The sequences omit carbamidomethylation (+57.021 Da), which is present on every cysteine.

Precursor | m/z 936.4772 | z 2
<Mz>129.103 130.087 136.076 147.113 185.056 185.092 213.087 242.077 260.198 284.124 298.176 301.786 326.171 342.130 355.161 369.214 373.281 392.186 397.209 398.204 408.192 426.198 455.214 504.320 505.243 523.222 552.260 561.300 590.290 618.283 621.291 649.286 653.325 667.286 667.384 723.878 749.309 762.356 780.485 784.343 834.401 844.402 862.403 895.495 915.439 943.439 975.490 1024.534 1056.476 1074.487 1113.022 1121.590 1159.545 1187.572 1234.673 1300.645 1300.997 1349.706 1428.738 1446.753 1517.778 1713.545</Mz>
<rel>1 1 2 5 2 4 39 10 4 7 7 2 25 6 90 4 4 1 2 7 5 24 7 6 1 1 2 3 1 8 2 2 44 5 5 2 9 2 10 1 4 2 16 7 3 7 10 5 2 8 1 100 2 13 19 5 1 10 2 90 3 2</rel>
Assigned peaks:
y_1-H2O	129.103
y_1-NH3	130.087
imm Y	136.076
y_1	147.113
b_2	185.056
internal PD-CO	185.092
internal PD	213.087
b_3	242.077
y_2	260.198
internal APD	284.124
internal PDL	326.171
internal PED	342.130
b_4	355.161
y_3	373.281
internal LAPD	397.209
a_5	398.204
b_5-H2O	408.192
b_5	426.198
internal DLPE	455.214
y_4	504.320
b_6-H2O	505.243
internal DLYM	523.222
y_9 2+	561.300
y_5	667.384
y_12 2+	723.878
y_7	895.495
y_8	1024.534
y_9	1121.590
y_10	1234.673
y_11	1349.706
y_12-H2O	1428.738
y_12	1446.753
y_13	1517.778
Likeliest peptide: SN[Ammonia-loss]GLAPDLPEDLYMLIK 0.70

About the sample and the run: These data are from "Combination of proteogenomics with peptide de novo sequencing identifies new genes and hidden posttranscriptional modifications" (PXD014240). Sample species: Sordaria macrospora. Recorded for this sample: strain: R19027 (wild type); genotype: wild type; genome: PRJNA391581; material: mycelium; time: 7 days; medium: BMM liquid medium; method: trypsin digestion, pH 8. Protease used: trypsin.